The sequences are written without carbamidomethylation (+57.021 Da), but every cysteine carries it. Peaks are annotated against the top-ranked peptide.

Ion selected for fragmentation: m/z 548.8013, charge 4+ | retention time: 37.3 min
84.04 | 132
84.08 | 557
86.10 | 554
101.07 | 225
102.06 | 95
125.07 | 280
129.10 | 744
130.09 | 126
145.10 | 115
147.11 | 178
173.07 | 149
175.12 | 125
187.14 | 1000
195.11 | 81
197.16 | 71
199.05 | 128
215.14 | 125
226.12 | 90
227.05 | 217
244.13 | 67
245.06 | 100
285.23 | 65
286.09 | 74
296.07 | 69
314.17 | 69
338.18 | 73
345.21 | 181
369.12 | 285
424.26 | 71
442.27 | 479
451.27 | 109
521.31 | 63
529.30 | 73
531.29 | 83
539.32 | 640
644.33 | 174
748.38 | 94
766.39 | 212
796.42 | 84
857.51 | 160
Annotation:
147.11: y1 +K
345.21: y3 +PT
442.27: y4 +P
539.32: y5 +P
215.14: b2 +TL
129.10: y1-H2O
130.09: y1-NH3
424.26: y4-H2O
521.31: y5-H2O
187.14: a2
195.11: int(PP)
244.13: int(DK)
84.04: immonium E-H2O
84.08: immonium K-NH3
86.10: immonium L/I
101.07: immonium Q
102.06: immonium E
Top hit: TLTADKLDPAKQEELPPPTK - 0.90
PTMs: none | Precursor mass error: +1.1 ppm | Share of listed intensity explained: 65% | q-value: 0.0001 | From protein: Peptidyl-prolyl cis-trans isomerase (FUT82_06735, A0AAE6ITN2) | Location: 37-56 | Measured neutral mass: 2191.176 Da

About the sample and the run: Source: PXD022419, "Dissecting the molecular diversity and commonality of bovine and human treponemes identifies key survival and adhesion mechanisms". Experimental condition: organism: Treponema phagedenis; material: cell pellet. Protease for the digest: trypsin. Instrument for these spectra: Q Exactive.